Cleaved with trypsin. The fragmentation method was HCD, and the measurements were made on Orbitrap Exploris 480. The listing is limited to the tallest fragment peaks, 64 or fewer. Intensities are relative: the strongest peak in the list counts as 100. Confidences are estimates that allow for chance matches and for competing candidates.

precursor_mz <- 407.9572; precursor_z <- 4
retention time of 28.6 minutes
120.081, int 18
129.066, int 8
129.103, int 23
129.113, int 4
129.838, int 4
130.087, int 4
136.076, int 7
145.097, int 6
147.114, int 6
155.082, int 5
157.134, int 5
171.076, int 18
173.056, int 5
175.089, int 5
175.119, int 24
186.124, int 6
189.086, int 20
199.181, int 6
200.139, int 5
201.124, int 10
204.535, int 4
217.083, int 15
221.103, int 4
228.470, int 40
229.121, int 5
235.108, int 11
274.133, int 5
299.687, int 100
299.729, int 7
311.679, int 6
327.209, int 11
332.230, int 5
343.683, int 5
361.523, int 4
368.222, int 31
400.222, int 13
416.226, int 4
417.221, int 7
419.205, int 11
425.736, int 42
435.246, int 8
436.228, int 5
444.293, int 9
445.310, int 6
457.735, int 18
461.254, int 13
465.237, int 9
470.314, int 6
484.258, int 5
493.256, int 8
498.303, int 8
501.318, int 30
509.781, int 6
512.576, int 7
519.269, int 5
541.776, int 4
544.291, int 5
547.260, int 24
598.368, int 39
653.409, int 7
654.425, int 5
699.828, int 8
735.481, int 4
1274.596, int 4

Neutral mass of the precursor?
Take the m/z, subtract 1.00728, multiply what remains by 4, and you get 1627.800 Da.

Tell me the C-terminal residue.
Arginine (R).

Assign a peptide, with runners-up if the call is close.
DFRQPADLAM[Oxidation]HRR (very high, 99%)

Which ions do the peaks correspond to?
120.081 (immonium F); 129.113 (immonium R); 175.119 (y1); 235.108 (a2); 274.133 (b4²⁺); 311.679 (y5-CH4SO²⁺); 343.683 (y5²⁺); 361.523 (y9³⁺); 368.222 (y6-CH4SO²⁺); 400.222 (y6²⁺); 419.205 (b3); 425.736 (y7-CH4SO²⁺); 457.735 (y7²⁺); 461.254 (y8-CH4SO²⁺); 493.256 (y8²⁺); 509.781 (y9-CH4SO²⁺); 519.269 (a4); 541.776 (y9²⁺); 547.260 (b4)

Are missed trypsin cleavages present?
Missed cleavages: 2; C-terminal to R3 and R12.

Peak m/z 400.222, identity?
m/z 400.222, ion y6²⁺, the last 6 residues (LAMHRR), charge 2+.

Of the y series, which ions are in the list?
y1, y5, y6, y7, y8 and y9.